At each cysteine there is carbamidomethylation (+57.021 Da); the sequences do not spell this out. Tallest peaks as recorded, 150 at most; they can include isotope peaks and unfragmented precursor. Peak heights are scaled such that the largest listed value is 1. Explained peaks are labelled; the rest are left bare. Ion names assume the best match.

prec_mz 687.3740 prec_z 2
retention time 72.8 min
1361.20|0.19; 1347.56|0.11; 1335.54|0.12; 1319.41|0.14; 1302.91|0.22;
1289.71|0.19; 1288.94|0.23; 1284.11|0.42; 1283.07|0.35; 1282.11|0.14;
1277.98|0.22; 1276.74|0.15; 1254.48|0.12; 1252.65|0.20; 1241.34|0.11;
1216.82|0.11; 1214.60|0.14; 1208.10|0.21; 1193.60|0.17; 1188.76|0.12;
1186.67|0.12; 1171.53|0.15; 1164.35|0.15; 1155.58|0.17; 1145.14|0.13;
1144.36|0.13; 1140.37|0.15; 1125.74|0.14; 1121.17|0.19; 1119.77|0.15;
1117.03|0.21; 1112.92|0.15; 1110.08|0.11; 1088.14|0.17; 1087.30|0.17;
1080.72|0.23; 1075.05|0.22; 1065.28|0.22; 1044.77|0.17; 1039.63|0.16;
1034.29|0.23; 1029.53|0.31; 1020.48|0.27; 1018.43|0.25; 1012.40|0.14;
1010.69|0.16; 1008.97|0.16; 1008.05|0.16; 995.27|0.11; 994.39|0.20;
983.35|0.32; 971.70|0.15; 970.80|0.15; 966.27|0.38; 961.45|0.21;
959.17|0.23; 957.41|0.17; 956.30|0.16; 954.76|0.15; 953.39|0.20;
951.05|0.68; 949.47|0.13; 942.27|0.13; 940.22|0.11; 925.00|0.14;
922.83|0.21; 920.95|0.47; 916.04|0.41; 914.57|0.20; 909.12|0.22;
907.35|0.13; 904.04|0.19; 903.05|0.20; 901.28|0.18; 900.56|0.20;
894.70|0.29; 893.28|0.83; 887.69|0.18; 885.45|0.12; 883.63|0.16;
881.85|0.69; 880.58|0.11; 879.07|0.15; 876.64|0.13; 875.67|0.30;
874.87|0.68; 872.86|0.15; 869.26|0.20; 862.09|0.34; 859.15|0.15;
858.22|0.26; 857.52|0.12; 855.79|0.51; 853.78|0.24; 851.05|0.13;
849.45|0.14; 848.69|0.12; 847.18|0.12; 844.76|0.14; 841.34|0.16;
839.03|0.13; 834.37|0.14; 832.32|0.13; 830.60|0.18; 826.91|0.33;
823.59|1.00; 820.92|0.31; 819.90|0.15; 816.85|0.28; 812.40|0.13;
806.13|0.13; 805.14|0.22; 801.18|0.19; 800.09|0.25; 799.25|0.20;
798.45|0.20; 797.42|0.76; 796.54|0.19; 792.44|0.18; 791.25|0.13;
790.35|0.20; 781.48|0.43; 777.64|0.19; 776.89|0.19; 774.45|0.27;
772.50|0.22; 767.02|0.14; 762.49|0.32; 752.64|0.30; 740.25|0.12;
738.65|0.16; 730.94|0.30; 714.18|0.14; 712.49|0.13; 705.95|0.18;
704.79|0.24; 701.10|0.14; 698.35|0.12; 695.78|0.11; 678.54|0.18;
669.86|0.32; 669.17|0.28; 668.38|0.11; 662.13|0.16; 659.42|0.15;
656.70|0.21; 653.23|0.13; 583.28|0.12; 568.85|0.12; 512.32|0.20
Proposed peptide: no reliable match

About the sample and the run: Origin (species): Mus musculus. Experimental condition: treatment: pulsed SILAC heavy lysine diet. Proteolytic enzyme: trypsin. Fragment ions were generated by CID. Fragment m/z values are accurate only to about 0.5.